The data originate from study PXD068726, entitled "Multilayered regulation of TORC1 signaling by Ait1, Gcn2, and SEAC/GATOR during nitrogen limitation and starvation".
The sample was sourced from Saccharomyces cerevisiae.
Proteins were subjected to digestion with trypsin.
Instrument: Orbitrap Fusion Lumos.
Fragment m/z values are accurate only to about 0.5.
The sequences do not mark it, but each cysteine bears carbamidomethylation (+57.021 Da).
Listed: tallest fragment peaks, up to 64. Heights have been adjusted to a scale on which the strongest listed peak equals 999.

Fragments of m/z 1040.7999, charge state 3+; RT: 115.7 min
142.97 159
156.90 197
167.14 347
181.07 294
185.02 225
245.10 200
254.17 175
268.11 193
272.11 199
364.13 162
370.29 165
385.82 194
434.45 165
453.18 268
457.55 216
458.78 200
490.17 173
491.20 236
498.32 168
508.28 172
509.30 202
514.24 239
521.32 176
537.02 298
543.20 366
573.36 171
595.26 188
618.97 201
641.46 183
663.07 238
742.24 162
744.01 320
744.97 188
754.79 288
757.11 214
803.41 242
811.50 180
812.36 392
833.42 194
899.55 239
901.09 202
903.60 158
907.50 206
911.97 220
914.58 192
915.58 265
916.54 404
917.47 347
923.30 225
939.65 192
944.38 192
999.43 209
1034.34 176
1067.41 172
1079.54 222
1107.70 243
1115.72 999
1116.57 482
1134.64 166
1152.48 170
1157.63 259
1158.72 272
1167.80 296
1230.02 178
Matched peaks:
m/z 916.54: y8
m/z 1079.54: y9 +Y
m/z 663.07: y12++ +ASS
m/z 811.50: y15++ +PSL
m/z 1115.72: y21++
m/z 744.01: y21+++
m/z 543.20: b10++
m/z 245.10: y2-NH3
m/z 508.28: b5-H3PO4
m/z 1067.41: b10-H2O or y20++
Peptide call: SSS[Phospho]PS[Phospho]PSTPPVTTLPSLASSYHSNTQSSR
Est. probability: 0.15
Other possibilities: S[Phospho]SSPS[Phospho]PSTPPVTTLPSLASSYHSNTQSSR, probability 0.15; S[Phospho]SS[Phospho]PSPSTPPVTTLPSLASSYHSNTQSSR, probability 0.15; SS[Phospho]SPS[Phospho]PSTPPVTTLPSLASSYHSNTQSSR, probability 0.10; anything else, probability 0.45
The fragments leave the site open.
Observed mass: 3119.378 Da